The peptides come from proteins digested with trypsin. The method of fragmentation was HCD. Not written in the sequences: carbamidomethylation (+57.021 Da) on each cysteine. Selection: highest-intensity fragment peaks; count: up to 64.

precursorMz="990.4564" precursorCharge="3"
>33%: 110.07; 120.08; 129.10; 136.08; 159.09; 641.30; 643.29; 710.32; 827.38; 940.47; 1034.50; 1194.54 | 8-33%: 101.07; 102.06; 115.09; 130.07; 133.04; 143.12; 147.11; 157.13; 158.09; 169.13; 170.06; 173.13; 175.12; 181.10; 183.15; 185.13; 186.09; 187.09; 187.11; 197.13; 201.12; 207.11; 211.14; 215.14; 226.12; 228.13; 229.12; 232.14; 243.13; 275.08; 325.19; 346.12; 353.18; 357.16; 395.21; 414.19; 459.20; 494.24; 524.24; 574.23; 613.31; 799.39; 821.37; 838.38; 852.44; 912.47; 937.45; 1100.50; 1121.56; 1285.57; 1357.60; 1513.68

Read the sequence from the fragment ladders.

Neutral precursor mass: 2968.347 Da, from m/z 990.4564 at charge 3+.

Here is the y series, read from the C-terminus and starting from water plus a proton (19.018):
y1 175.12: +156.10 = R
y2 232.14: +57.02 = G
y3 395.21: +163.07 = Y
y4 524.24: +129.03 = E
y5 710.32: +186.08 = W
y6 838.38: +128.06 = Q
y7 937.45: +99.07 = V
y8 1034.50: +97.05 = P
y9 1194.54: +160.04 = C(+57.02)
y10 1357.60: +163.06 = Y
Gap between the last y ion and the whole peptide (MH+): 1611.75 = an open gap

The b-ion series, read from the N-terminus, with a start of 1.007 (one proton):
b 494.24: +493.23 = an open gap
b 641.30: +147.06 = F
b 827.38: +186.08 = W
b 940.47: +113.09 = L/I
b 1100.50: +160.03 = C(+57.02)
b 1285.57: +185.07 = tentatively A + N, or G + Q, order unknown
b 1513.68: +228.11 = tentatively D + L/I, or E + V, or M + P, order unknown

Between the cleavages of b 1513.68 and y 1357.60, by the precursor mass: 99.08 = V

Result: {493.23}FWLC{185.07}{228.11}VYCPVQWEYGR, incomplete where a mass is shown. Read L as L or I.

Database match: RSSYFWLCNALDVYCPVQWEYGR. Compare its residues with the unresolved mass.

- RSSY: calculated 493.228, observed 493.23
- NA: calculated 185.080, observed 185.07
- LD: calculated 228.111, observed 228.11
Total: 2968.343 Da calculated, 2968.347 Da from the precursor.

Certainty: confident
Peak labels: 101.07 Imm-Q; 102.06 Imm-E; 120.08 Imm-F; 133.04 Imm-C(cam); 136.08 Imm-Y; 157.13 int. AL-CO; 158.09 y1-NH3; 159.09 Imm-W; 169.13 int. PV-CO; 175.12 y1; 185.13 int. AL; 186.09 int. NA; 197.13 int. PV; 201.12 int. LD-CO; 228.13 int. VQ; 229.12 int. LD; 232.14 y2; 275.08 int. CN; 325.19 int. PVQ; 346.12 int. CNA; 357.16 int. CPV; 395.21 y3; 414.19 b6^2; 459.20 int. LCNA; 494.24 b4; 524.24 y4; 613.31 a5; 641.30 b5; 643.29 b10^2; 710.32 y5; 799.39 a6; 827.38 b6; 838.38 y6; 912.47 a7; 937.45 y7; 940.47 b7; 1034.50 y8; 1100.50 b8; 1194.54 y9; 1285.57 b10; 1357.60 y10; 1513.68 b12